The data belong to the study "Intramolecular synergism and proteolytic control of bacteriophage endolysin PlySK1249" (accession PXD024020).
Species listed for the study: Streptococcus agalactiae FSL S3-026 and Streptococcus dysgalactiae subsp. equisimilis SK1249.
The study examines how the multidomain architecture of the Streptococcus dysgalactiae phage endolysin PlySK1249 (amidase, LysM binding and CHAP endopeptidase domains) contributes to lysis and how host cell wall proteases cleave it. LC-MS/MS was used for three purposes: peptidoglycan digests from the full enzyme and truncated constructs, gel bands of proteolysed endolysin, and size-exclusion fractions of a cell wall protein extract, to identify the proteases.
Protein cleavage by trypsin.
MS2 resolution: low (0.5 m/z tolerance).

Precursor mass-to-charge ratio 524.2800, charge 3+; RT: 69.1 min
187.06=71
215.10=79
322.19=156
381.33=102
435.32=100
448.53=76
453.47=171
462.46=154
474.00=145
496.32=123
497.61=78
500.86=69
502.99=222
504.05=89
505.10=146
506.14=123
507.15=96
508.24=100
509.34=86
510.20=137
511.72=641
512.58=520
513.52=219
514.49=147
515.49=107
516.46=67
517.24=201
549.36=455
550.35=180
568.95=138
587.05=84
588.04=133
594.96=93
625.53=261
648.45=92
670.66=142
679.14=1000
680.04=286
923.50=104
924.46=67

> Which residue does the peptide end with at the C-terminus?
Residue: arginine (R).

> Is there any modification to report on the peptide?
No reportable modification.

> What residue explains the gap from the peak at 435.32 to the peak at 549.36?
A difference of 114.04 is observed; it matches asparagine (N), residue mass 114.04.

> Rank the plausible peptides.
DVTEHIDIVNIFR
Estimated probability: 0.99

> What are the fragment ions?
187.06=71 [a2]
215.10=79 [b2]
322.19=156 [y2]
381.33=102 [y6^2+]
435.32=100 [y3]
448.53=76 [?]
453.47=171 [?]
462.46=154 [b8^2+]
474.00=145 [?]
496.32=123 [?]
497.61=78 [?]
500.86=69 [?]
502.99=222 [b9-H2O^2+]
504.05=89 [?]
505.10=146 [?]
506.14=123 [?]
507.15=96 [?]
508.24=100 [?]
509.34=86 [?]
510.20=137 [?]
511.72=641 [b9^2+]
512.58=520 [?]
513.52=219 [?]
514.49=147 [?]
515.49=107 [?]
516.46=67 [?]
517.24=201 [?]
549.36=455 [y4]
550.35=180 [y4 13C]
568.95=138 [b10^2+]
587.05=84 [?]
588.04=133 [?]
594.96=93 [?]
625.53=261 [b11^2+]
648.45=92 [y5]
670.66=142 [?]
679.14=1000 [y11^2+]
680.04=286 [?]
923.50=104 [b8]
924.46=67 [b8 13C]

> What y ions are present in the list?
y2, y3, y4, y5, y6 and y11.

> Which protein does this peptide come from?
CoA-binding protein (C4618_01525, A0A0E1EK48, Streptococcus agalactiae), residues 73 to 85 (not unique: other genes encoding it, 3).